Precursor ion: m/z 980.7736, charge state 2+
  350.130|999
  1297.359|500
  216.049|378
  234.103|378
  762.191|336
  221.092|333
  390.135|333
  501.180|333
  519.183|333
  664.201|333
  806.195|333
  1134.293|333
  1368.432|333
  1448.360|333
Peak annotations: 519.183 y3 +EY(+79.97)K, 1134.293 y6 +Y(+79.97)EY(+79.97), 1297.359 y7 +Y, 221.092 b2 +YG, 350.130 b3 +E, 664.201 b5 +Y(+79.97)A, 501.180 y3-H2O
Interpretation: YGEY(+79.97)AYY(+79.97)EY(+79.97)EY(+79.97)K
ID confidence: 55%
Other candidates: YGEYAY(+79.97)Y(+79.97)EY(+79.97)EY(+79.97)K [15%]; YGEY(+79.97)AY(+79.97)Y(+79.97)EYEY(+79.97)K [10%]
Positional isomers that this scan does not fully resolve.

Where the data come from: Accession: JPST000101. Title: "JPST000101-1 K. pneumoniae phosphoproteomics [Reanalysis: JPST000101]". Sampled organism(s): Klebsiella pneumoniae. The sample: extract: phosphopeptide enrichment. Protease used: trypsin. Data acquired on TripleTOF 5600.